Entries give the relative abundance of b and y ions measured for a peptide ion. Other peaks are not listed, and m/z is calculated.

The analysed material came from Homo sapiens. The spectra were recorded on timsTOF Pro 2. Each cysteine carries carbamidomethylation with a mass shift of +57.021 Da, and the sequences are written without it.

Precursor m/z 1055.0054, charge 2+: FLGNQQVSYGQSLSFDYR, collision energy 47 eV
338.1823;100 [y2]
453.2092;34 [y3]
560.2827;79 [b5]
600.2776;62 [y4]
687.3097;89 [y5]
688.3413;91 [b6]
787.4097;96 [b7]
800.3937;57 [y6]
887.4258;41 [y7]
1072.5059;67 [y9]
1222.5851;34 [b11]
1235.5691;54 [y10]
1309.6172;66 [b12]
1322.6012;47 [y11]
1421.6696;66 [y12]
1422.7012;60 [b13]

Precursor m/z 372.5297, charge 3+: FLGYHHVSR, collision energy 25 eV
249.6428;46 [y4++]
262.1510;52 [y2]
318.1722;51 [y5++]
318.1812;30 [b3]
361.2194;47 [y3]
399.7039;23 [y6++]
428.2146;68 [y7++]
471.2350;27 [b8++]
481.2445;39 [b4]
484.7567;33 [y8++]
498.2783;100 [y4]
618.3035;29 [b5]
635.3372;38 [y5]
798.4006;23 [y6]
855.4220;28 [y7]

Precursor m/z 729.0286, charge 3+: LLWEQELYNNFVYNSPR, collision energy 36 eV
227.1754;47 [b2]
272.1717;53 [y2]
359.2037;33 [y3]
413.2547;49 [b3]
441.7271;6 [y7++]
473.2467;46 [y4]
542.2973;46 [b4]
555.7700;6 [y9++]
636.3100;100 [y5]
637.3016;88 [y10++]
670.3559;48 [b5]
735.3784;83 [y6]
758.3650;48 [y12++]
799.3985;61 [b6]
822.3943;17 [y13++]
882.4468;45 [y7]
912.4825;15 [b7]
979.9552;60 [y15++]
996.4897;35 [y8]
1075.5459;41 [b8]
1110.5327;46 [y9]
1189.5887;17 [b9]
1303.6317;31 [b10]
1450.7002;6 [b11]

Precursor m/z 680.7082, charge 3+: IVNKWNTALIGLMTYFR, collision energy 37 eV
213.1598;43 [b2]
327.2027;55 [b3]
455.2976;36 [b4]
485.2507;97 [y3]
520.7980;56 [b9++]
586.2984;45 [y4]
641.3770;30 [b5]
717.3389;68 [y5]
830.4229;40 [y6]
856.4676;26 [b7]
857.4609;5 [y14++]
887.4444;100 [y7]
927.5047;65 [b8]
1000.5284;40 [y8]
1040.5887;51 [b9]
1113.6125;51 [y9]
1210.6942;11 [b11]
1323.7783;34 [b12]

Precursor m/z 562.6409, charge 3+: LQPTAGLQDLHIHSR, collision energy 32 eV
242.1499;65 [b2]
399.2099;32 [y3]
440.2504;96 [b4]
512.2939;26 [y4]
623.8362;84 [y11++]
649.3528;52 [y5]
674.3600;46 [y12++]
722.8864;100 [y13++]
762.4370;21 [y6]
877.4639;70 [y7]
1005.5225;33 [y8]
1118.6066;27 [y9]
1175.6279;22 [y10]
1246.6650;10 [y11]
1347.7128;21 [y12]

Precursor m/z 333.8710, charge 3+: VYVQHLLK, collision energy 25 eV
260.1969;68 [y2]
263.1390;64 [b2]
373.2809;47 [y3]
510.3398;96 [y4]
638.3984;58 [y5]
737.4669;100 [y6]

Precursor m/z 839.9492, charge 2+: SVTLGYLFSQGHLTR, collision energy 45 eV
276.1666;7 [y2]
288.1554;11 [b3]
389.2507;19 [y3]
401.2395;14 [b4]
458.2609;26 [b5]
526.3096;9 [y4]
583.3311;36 [y5]
621.3243;17 [b6]
711.3896;20 [y6]
734.4083;10 [b7]
798.4217;56 [y7]
881.4767;5 [b8]
945.4901;100 [y8]
968.5088;8 [b9]
1058.5741;61 [y9]
1153.5887;2 [b11]
1221.6375;29 [y10]
1278.6589;31 [y11]
1290.6477;4 [b12]
1391.7430;9 [y12]
1492.7906;8 [y13]

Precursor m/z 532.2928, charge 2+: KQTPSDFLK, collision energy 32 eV
257.1608;23 [b2]
358.2085;27 [b3]
407.2653;9 [y3]
522.2922;35 [y4]
542.2933;26 [b5]
609.3243;38 [y5]
657.3203;100 [b6]
706.3770;54 [y6]
804.3887;37 [b7]
807.4247;78 [y7]
917.4727;19 [b8]
935.4833;64 [y8]

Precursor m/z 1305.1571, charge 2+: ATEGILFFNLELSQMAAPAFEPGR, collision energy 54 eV
359.1561;59 [b4]
458.2358;65 [y4]
472.2402;43 [b5]
676.3413;63 [y6]
732.3926;57 [b7]
773.3940;74 [y7]
844.4312;70 [y8]
879.4611;100 [b8]
915.4683;44 [y9]
993.5040;61 [b9]
1235.6306;96 [b11]
1261.5994;43 [y12]
1435.7467;49 [b13]
1694.8458;8 [b15]